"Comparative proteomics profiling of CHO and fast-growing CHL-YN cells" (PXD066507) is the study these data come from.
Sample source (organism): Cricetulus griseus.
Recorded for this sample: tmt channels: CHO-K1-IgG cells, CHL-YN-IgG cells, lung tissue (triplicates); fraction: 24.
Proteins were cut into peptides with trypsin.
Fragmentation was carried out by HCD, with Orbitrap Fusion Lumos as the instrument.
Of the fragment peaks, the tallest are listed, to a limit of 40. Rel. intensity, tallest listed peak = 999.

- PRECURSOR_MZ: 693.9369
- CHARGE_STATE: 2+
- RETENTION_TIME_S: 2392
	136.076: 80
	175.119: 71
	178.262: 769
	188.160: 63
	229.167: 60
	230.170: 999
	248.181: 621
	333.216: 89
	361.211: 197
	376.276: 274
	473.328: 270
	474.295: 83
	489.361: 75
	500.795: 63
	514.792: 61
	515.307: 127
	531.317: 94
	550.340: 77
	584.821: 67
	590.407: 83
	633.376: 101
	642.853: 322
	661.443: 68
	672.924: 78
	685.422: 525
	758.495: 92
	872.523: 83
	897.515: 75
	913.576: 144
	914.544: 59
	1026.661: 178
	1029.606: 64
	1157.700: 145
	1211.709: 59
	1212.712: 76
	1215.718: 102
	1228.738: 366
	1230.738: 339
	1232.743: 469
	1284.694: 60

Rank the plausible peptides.
(+229.16)-MLGVQRPK(+229.16) [0.99]

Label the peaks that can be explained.
230.170 whole tag | 685.422 p-NH3^2+ | 376.276 y1 | 473.328 y2 | 361.211 b1 | 1026.661 y7 | 913.576 y6 | 531.317 b3 | 333.216 a1 | 474.295 b2 | 897.515 b6-NH3 | 914.544 b6

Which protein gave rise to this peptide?
Myb-binding protein 1A isoform X3 (Mybbp1a, A0A9J7GDD4), residues 1147 to 1154; number of other genes with the same peptide: 1.

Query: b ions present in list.
b1, b2, b3 and b6.

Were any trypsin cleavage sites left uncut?
Missed sites: 0.

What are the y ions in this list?
y1, y2, y6 and y7.